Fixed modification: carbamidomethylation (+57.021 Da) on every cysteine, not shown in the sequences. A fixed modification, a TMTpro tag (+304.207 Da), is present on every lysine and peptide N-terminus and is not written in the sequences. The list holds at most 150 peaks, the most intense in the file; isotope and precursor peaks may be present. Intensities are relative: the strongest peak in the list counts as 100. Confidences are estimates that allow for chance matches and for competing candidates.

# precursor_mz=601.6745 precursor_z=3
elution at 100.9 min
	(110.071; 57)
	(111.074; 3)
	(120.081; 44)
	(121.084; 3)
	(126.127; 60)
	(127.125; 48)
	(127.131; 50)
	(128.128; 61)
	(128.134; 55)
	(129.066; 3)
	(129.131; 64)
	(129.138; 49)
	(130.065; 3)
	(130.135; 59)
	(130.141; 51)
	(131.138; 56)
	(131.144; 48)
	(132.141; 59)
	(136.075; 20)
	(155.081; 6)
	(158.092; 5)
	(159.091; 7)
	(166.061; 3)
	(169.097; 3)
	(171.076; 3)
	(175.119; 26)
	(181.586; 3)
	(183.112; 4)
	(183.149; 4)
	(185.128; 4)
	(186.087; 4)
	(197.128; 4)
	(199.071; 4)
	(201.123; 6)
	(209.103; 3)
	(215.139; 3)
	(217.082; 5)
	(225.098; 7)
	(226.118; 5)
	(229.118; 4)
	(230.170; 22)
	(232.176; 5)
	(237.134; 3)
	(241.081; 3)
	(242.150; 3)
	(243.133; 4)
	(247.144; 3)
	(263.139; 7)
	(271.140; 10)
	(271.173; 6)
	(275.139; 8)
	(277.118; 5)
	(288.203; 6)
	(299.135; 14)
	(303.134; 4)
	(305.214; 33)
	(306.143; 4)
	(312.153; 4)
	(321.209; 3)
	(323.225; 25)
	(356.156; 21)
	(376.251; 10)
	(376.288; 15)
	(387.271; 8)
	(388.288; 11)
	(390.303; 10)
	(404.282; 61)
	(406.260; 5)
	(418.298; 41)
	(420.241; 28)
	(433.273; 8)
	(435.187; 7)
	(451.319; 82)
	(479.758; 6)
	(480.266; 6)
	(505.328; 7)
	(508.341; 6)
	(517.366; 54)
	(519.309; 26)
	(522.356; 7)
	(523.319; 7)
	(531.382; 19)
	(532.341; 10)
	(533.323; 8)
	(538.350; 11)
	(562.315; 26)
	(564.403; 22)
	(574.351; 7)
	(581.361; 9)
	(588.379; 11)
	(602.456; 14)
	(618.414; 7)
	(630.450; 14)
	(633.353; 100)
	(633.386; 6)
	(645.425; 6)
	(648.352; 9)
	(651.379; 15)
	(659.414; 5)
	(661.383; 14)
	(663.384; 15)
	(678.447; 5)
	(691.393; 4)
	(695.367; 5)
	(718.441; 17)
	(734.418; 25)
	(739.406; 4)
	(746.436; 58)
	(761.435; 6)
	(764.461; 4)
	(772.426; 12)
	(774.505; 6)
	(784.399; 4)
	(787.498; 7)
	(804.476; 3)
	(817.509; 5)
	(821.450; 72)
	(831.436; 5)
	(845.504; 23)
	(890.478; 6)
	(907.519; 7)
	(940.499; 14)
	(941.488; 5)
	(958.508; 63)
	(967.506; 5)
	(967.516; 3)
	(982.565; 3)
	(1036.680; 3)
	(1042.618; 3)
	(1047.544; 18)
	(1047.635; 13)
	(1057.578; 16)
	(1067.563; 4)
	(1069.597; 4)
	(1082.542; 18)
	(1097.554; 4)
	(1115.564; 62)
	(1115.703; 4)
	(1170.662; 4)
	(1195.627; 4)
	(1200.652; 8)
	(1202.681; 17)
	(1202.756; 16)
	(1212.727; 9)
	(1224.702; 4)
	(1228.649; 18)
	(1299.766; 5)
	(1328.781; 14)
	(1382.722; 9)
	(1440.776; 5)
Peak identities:
y1 +R: 175.119
y2 +L: 288.203
y3 +V: 387.271
y5 +FE: 663.384
y6 +A: 734.418
y7 +S: 821.450
y8 +H: 958.508
y8(2+): 479.758
y9 +V: 1057.578
y10 +L: 1170.662
b1 +D: 420.241
b2 +V: 519.309
b3 +N: 633.353
b4 +L: 746.436
b5 +V: 845.504
b6 +H: 982.565
b7 +S: 1069.597
y1-NH3: 158.092
y2-NH3: 271.173
y8-H2O: 940.499
y8-NH3: 941.488
a4: 718.441
a5: 817.509
int SAF: 306.143
int SAFE: 435.187
immonium H: 110.071
immonium F: 120.081
tag ion: 305.214
reporter: 126.127
reporter: 127.125
reporter: 127.131
reporter: 128.128
reporter: 128.134
reporter: 129.131
reporter: 129.138
reporter: 130.135
reporter: 130.141
reporter: 131.138
reporter: 131.144
reporter: 132.141
immonium H isotope: 111.074
immonium F isotope: 121.084
Peptide call: DVNLVHSAFEVLR
ID confidence: confident
Elemental formula: C75[13C]7H132N20[15N]2O23; Theoretical neutral mass: 1802.0011 Da; Precursor error: +0.3 ppm; Explained intensity: 55%; Backbone bonds with an ion: 11 of 12; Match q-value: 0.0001; Source protein: Folliculin (Flcn, Q8QZS3); Residues: 380-392; Taxon: Mus musculus; Neutral mass: 1802.002 Da; Stretches of unproven order: F9-E10

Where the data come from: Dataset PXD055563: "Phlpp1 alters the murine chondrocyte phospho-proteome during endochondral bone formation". The biological source of the sample is Mus musculus. Sample conditions: material: chondrocytes; extract: total protein (unenriched); fraction: 10. The protease used was trypsin. Instrument = Orbitrap Fusion Lumos.